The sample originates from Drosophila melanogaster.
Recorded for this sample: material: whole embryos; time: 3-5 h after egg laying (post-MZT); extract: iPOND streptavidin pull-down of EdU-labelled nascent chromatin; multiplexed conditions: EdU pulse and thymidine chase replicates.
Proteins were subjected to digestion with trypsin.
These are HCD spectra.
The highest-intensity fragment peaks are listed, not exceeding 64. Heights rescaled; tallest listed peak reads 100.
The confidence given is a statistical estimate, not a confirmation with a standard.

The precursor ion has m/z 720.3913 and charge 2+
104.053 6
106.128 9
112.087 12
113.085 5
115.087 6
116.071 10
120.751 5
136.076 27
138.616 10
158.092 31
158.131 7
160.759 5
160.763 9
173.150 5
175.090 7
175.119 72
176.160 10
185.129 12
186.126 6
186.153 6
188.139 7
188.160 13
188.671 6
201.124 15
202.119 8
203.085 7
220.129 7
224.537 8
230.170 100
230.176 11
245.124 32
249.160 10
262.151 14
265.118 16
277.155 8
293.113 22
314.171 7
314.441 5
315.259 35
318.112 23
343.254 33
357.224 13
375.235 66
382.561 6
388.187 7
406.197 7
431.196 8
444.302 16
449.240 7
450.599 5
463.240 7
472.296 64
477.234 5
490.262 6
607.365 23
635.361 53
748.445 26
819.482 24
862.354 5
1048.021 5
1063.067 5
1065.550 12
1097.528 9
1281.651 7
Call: (tmt)-LEYIAMDISR - 0.99
Chemical formula: C61[13C]4H107N14[15N]O19S | Calculated monoisotopic mass: 1438.7693 Da | Intensity explained: 79% | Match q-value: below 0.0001 | Source protein: LD07342p (mip130, Q9W542) | Neutral mass: 1438.768 Da | Residues whose order the peaks leave open: none
Fragment ions:
230.170: intact tag
175.119: y1+
375.235: y3+
472.296: b2+
635.361: b3+
315.259: a1+
343.254: b1+
245.124: y2-NH3+
158.092: y1-NH3+
136.076: Imm-Y
748.445: b4+
819.482: b5+
318.112: internal AMD
607.365: a3+
293.113: internal EY
444.302: a2+
265.118: internal EY-CO
201.124: internal IS
262.151: y2+
357.224: y3-H2O+
1065.550: b7+
185.129: internal IA
112.087: Imm-R-NH3
249.160: internal YI-CO
1097.528: y9+
277.155: internal YI
431.196: internal IAMD
175.090: internal AM-CO
406.197: internal EYI
203.085: internal AM
388.187: internal EYI-H2O
104.053: Imm-M
490.262: y4+
477.234: internal EYIA